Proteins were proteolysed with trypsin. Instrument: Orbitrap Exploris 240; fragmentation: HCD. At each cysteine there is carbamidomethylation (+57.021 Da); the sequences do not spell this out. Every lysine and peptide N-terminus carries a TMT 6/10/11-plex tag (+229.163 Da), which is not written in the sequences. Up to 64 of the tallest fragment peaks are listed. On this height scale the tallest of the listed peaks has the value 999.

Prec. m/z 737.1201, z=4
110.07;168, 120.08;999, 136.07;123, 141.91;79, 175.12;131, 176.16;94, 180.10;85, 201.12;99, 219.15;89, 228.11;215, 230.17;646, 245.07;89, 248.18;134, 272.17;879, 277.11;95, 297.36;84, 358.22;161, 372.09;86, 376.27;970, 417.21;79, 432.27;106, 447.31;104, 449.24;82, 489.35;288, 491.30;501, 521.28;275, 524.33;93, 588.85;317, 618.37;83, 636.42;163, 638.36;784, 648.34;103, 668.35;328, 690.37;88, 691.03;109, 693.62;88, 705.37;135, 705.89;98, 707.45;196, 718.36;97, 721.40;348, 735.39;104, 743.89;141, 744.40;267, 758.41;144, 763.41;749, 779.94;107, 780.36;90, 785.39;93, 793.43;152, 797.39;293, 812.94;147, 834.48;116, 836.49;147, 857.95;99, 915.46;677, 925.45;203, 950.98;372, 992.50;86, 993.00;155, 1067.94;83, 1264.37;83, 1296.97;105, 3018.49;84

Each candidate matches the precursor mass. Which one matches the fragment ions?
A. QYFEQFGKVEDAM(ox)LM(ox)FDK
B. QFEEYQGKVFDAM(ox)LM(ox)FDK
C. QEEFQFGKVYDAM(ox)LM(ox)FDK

The answer is A, QYFEQFGKVEDAM(ox)LM(ox)FDK. How many b and y ions match? 13 for A, 8 for B and 8 for C.

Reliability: 0.99
Peaks accounted for:
y1	376.27
y2	491.30
y3	638.36
y4	785.39
b1	358.22
b2	521.28
b3	668.35
b4	797.39
b5	925.45
b8(2+)	743.89
b9(2+)	793.43
b10(2+)	857.95
b11(2+)	915.46
b12(2+)	950.98
y4-CH4SO	721.40
y5-CH4SO	834.48
b4-NH3	780.36
b8-NH3(2+)	735.39
internal ED	245.07
internal FE	277.11
immonium F	120.08
immonium Y	136.07
cleaved tag	230.17